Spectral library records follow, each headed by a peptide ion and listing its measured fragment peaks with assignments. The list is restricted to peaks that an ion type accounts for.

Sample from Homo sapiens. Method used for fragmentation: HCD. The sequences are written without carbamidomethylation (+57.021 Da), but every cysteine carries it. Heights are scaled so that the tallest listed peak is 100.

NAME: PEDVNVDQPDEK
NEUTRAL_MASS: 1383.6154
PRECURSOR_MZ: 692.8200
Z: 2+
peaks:
- mz = 129.103, h = 14, annotation = y1-H2O
- mz = 147.114, h = 12, annotation = y1
- mz = 199.110, h = 84, annotation = a2
- mz = 227.105, h = 63, annotation = b2
- mz = 258.147, h = 13, annotation = y2-H2O
- mz = 276.158, h = 25, annotation = y2
- mz = 342.133, h = 100, annotation = b3
- mz = 413.206, h = 13, annotation = a4
- mz = 441.204, h = 48, annotation = b4
- mz = 488.240, h = 99, annotation = y4
- mz = 555.241, h = 13, annotation = b5
- mz = 599.272, h = 38, annotation = y5-NH3
- mz = 654.318, h = 13, annotation = b6
- mz = 731.325, h = 58, annotation = y6
- mz = 769.346, h = 16, annotation = b7
- mz = 830.399, h = 45, annotation = y7
- mz = 944.444, h = 79, annotation = y8
- mz = 1158.540, h = 63, annotation = y10
- mz = 1287.593, h = 18, annotation = y11
$$$$
Estimated confidence: 99%